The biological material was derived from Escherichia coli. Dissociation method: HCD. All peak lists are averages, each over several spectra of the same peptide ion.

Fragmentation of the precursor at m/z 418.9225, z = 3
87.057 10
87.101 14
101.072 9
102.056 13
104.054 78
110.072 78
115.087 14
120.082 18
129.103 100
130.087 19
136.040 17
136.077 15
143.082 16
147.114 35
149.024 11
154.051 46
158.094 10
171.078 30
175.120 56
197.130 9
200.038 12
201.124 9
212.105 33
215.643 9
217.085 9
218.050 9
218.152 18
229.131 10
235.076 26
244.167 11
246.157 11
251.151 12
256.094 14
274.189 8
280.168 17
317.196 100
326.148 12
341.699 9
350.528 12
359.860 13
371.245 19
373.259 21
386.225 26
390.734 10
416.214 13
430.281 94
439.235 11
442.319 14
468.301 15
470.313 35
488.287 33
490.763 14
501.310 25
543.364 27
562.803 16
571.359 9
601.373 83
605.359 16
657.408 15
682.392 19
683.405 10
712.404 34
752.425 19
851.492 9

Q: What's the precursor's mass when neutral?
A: That works out to 1253.746 Da: (m/z − 1.00728) × 3.

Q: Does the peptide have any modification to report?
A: No, none to report.

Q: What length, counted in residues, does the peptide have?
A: Peptide length = 12 residues.

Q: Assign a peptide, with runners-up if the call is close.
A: LKSTAPNIIAAR
ID confidence: near certain, 99%

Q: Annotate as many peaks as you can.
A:
y1+	175.120
y2+	246.157
y3+	317.196
y5+	543.364
y6+	657.408
y11++	571.359
b4+	430.281
b4++	215.643
b5+	501.310
b5++	251.151
b7+	712.404
y1-NH3+	158.094
y2-NH3+	229.131
N immonium	87.057